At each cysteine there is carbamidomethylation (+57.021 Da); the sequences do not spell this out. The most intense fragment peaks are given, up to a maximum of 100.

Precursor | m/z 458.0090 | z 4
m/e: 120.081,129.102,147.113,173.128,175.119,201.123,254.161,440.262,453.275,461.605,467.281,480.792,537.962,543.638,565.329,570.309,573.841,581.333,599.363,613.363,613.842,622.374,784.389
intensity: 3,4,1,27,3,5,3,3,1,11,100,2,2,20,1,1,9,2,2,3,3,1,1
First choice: SLGGDPRPVKPREPPAR (prob. 90%)
PTMs: none | Molecular formula: C79H133N27O23 | Calculated monoisotopic mass: 1828.0068 Da | Mass error: +0.1 ppm | Neutral mass: 1828.007 Da | Order taken from the database: G3-D5, P6-R7, P8-E13, P14-A16
Peak assignments: 467.281 (y12+++) | 173.128 (a2) | 543.638 (y15+++) | 573.841 (y10++) | 201.123 (b2) | 175.119 (y1) | 440.262 (y4) | 254.161 (internal PR) | 581.333 (y16+++) | 565.329 (y10-NH3++)

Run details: Sample conditions: run type: standard. Acquired with HCD fragmentation. Origin: chemical peptide synthesis.